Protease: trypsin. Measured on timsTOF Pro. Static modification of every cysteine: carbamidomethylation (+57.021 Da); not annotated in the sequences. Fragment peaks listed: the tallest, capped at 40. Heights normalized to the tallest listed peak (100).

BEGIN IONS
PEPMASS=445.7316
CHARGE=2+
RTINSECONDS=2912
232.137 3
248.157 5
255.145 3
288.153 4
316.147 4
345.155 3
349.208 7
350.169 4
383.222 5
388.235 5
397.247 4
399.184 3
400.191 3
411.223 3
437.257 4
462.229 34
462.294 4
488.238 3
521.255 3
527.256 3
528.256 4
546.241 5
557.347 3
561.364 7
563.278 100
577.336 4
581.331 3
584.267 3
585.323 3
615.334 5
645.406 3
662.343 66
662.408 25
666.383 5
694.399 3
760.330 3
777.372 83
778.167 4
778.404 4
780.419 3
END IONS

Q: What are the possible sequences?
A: LDVTTEGR [0.99]

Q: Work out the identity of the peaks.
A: 232.14 y2, 316.15 internal DVT, 411.22 b4-H2O, 462.23 y4, 563.28 y5, 662.34 y6, 777.37 y7

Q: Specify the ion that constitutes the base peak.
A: m/z 563.278 is y5: the last 5 residues (TTEGR), charge 1+.

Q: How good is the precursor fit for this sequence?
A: A theoretical m/z of 445.7325 puts the error at -2.1 ppm.

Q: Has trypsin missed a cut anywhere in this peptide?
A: Count: 0.